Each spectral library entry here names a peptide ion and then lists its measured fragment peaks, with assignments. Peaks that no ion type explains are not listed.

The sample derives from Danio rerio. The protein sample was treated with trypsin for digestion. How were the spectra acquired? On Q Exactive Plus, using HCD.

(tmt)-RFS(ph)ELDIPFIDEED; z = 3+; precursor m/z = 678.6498
102.054(329) "imm. E"
120.080(273) "imm. F"
134.044(401) "y1"
230.168(231) "intact tag"
245.075(766) "y2-H2O"
263.085(116) "y2"
374.116(211) "y3-H2O"
471.732(134) "b5(2+)"
473.235(185) "internal DIPF"
480.258(457) "b6-H3PO4(2+)"
520.236(110) "b6-H2O(2+)"
529.246(1000) "b6(2+)"
536.799(248) "b7-H3PO4(2+)"
585.788(798) "b7(2+)"
634.313(159) "b8(2+)"
634.816(187) "b8(2+) iso1"
658.859(146) "b9-H3PO4(2+)"
707.844(353) "b9(2+)"
772.912(161) "b11-H3PO4(2+)"
959.506(212) "b6-H3PO4"
1057.485(223) "b6"
Assignment confidence: 0.99